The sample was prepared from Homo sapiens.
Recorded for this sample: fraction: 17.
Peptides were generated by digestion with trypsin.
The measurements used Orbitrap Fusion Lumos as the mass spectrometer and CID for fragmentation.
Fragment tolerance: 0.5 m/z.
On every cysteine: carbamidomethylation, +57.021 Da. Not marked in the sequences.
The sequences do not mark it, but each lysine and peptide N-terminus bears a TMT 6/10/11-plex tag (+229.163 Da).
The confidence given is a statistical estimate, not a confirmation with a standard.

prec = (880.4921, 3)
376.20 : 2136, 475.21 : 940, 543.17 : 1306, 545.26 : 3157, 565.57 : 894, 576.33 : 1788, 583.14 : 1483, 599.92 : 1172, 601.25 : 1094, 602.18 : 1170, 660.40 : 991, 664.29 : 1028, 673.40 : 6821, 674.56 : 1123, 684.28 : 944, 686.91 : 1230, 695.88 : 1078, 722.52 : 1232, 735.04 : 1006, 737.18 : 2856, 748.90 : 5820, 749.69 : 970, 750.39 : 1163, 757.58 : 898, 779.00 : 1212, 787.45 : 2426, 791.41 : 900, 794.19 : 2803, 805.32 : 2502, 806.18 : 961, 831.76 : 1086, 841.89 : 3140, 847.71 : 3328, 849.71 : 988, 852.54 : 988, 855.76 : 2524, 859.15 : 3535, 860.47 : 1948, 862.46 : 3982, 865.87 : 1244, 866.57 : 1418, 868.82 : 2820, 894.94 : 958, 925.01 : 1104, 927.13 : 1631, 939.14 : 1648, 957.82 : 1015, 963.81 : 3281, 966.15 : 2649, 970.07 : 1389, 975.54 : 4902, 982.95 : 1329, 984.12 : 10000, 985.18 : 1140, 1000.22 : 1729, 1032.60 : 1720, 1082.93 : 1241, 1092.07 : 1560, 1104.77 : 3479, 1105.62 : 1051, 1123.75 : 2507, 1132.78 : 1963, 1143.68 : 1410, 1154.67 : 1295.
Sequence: KGFSEGLW(+3.99)EIENNPTVK
Posterior probability: 80%
Measured neutral mass: 2638.454 Da
What each peak is:
984.12,b13(2+)
673.40,y4
748.90,b9(2+)
805.32,b10(2+)
787.45,y5
376.20,y1
1132.78,b16(2+)
860.47,b4-18
576.33,y3
1032.60,b14(2+)
927.13,b12(2+)
1143.68,y8
1082.93,b15(2+)
674.56,y4 13C
925.01,y14(2+)
684.28,b8(2+)
475.21,y2
791.41,b3